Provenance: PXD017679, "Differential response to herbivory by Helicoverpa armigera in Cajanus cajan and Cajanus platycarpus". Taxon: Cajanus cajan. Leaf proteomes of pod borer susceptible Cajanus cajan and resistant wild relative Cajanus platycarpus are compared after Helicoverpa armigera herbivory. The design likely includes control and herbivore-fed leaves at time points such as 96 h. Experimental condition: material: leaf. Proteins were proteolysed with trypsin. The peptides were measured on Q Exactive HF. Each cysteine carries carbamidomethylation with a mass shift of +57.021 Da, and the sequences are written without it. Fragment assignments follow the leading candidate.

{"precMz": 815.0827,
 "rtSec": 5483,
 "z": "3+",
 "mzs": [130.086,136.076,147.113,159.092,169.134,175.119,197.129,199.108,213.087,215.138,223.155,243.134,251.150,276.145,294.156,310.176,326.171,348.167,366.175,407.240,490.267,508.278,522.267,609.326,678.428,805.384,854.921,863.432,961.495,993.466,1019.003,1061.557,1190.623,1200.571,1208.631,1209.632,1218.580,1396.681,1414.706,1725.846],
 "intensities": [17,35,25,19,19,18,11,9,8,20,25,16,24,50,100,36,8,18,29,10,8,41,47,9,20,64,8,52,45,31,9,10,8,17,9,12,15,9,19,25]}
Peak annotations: 130.086 y(1)-17, 136.076 imm. Y, 147.113 y(1), 169.134 int(PV-28), 197.129 int(PV), 199.108 int(TP), 213.087 int(DP), 215.138 int(IT), 223.155 int(HL-28), 251.150 int(HL), 276.145 b(3)-18, 294.156 b(3), 310.176 y(2), 326.171 int(LDP), 366.175 int(HLD), 407.240 b(4), 490.267 y(4)-18, 508.278 y(4), 522.267 b(5), 609.326 y(5), 854.921 y(14)-17^2, 863.432 y(14)^2, 961.495 y(16)^2, 1019.003 y(17)^2, 1725.846 y(14)
Leading candidate: GVHLDPVPFDMERDLITPTYK - good
Theoretical neutral mass: 2442.2253 Da
Precursor error: +0.4 ppm
Intensity explained: 70%
Bond coverage: 8 of 20
Precursor neutral mass: 2442.226 Da
Order not fixed by the main ion series: G1-H3, P6-V7, P8-I16, P18-T19